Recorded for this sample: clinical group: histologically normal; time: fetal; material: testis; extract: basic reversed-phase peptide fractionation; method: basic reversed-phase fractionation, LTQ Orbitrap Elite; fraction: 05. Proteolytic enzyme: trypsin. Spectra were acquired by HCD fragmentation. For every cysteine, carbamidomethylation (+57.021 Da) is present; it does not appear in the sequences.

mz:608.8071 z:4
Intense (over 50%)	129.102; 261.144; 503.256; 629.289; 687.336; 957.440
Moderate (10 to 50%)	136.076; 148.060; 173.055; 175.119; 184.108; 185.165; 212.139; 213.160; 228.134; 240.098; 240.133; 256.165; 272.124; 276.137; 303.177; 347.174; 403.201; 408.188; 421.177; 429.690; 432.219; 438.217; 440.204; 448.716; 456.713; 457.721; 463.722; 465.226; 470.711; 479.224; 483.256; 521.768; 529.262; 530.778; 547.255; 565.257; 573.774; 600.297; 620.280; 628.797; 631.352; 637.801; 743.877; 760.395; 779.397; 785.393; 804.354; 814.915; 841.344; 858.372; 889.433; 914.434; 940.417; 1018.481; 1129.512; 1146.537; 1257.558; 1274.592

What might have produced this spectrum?
M(ox)KAAEKEAALVQQEEEKAEQR
Estimated probability: 0.99

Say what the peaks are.
| m/z | ion |
|---|---|
| 687.336 | y11++ |
| 629.289 | y10-NH3++ |
| 503.256 | y4 |
| 303.177 | y2 |
| 465.226 | b9-NH3++ |
| 637.801 | y10++ |
| 1146.537 | y9 |
| 1018.481 | y8 |
| 628.797 | y10-H2O++ |
| 631.352 | y5 |
| 760.395 | y6 |
| 743.877 | y12++ |
| 889.433 | y7 |
| 779.397 | y13++ |
| 212.139 | b2-CH4SO |
| 276.137 | b2 |
| 175.119 | y1 |
| 185.165 | internal-LV-CO |
| 213.160 | internal-LV |
| 521.768 | b10-NH3++ |
| 438.217 | b8++ |
| 814.915 | y14++ |
| 565.257 | y9-NH3++ |
| 228.134 | internal-VQ |
| 547.255 | b5 |
| 256.165 | internal-AAL |
| 347.174 | b3 |
| 1129.512 | y9-NH3 |
| 573.774 | y9++ |
| 1274.592 | y10 |
| 432.219 | y3 |
| 272.124 | internal-AAE |
| 483.256 | b5-CH4SO |
| 1257.558 | y10-NH3 |

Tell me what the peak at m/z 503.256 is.
m/z: 503.256 | Ion: y4 | Description: the last 4 residues (AEQR), charge 1+